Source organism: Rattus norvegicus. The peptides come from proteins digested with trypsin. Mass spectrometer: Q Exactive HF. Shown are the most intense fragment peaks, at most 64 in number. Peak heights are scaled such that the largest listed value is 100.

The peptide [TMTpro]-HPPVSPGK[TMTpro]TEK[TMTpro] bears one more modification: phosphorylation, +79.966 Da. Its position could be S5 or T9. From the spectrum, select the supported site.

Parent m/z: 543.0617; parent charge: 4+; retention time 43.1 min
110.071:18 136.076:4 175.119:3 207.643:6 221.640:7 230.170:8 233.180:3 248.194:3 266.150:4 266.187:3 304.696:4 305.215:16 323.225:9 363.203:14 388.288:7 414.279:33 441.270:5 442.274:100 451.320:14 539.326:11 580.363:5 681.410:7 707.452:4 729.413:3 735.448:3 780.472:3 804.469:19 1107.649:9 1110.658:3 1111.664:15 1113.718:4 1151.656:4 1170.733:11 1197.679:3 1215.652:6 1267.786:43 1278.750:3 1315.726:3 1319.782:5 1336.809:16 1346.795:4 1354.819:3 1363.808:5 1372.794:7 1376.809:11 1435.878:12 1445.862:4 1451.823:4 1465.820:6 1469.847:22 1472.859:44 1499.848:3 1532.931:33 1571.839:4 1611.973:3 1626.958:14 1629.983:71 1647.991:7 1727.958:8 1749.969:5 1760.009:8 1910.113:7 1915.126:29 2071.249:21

The assignment to S5 agrees with y3+ at 681.410, y5+ at 1170.733 and y6+ at 1267.786, while the assignment to T9 does not. The modified site is S5, giving [TMTpro]-HPPVS[Phospho]PGK[TMTpro]TEK[TMTpro].

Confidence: 0.99
Interpreted peaks:
imm(H) 110.071
b1++ 221.640
whole tag 305.215
a1+ 414.279
b1+ 442.274
y1+ 451.320
b2+ 539.326
y2+ 580.363
y3+ 681.410
a4+ 707.452
b4+ 735.448
b5-H3PO4+ 804.469
y4+ 1113.718
y5+ 1170.733
y6+ 1267.786
y7-H3PO4+ 1336.809
y8-H3PO4+ 1435.878
y9-H3PO4+ 1532.931
y10-H3PO4+ 1629.983
y10+ 1727.958